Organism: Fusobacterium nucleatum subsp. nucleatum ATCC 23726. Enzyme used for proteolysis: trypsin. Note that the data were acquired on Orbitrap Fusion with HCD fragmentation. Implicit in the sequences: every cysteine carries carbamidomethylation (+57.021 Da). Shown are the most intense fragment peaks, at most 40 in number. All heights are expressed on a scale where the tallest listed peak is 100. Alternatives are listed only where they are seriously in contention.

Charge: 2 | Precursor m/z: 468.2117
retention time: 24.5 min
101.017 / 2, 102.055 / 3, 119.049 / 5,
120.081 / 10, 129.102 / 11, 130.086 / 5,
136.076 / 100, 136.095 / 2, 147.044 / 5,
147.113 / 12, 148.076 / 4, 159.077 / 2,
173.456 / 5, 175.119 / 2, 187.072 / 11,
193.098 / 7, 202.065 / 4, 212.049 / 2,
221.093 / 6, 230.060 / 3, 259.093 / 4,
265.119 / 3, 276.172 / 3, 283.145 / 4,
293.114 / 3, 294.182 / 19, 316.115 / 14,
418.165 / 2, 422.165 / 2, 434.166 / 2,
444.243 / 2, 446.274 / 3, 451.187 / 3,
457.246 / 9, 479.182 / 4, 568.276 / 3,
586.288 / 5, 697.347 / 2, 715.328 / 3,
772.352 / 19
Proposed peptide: YGEEYFK 0.99
Mass error: +1.7 ppm
Matched intensity: 84%
Source protein: ABC transporter, solute-binding protein (HMPREF0397_0121, D5RA86)
Position in protein: 197-203
Stretches of unproven order: none
Annotation:
imm. Y 136.076
y6 772.352
y2 294.182
int. GEE 316.115
y1 147.113
int. GE 187.072
y1-H2O 129.102
imm. F 120.081
y3 457.246
a2 193.098
b2 221.093
y1-NH3 130.086
y4 586.288
int. EE 259.093
b4 479.182
y5 715.328
int. EY-CO 265.119
y2-H2O 276.172
y4-H2O 568.276
int. EY 293.114
a4 451.187
imm. E 102.055
int. GE-CO 159.077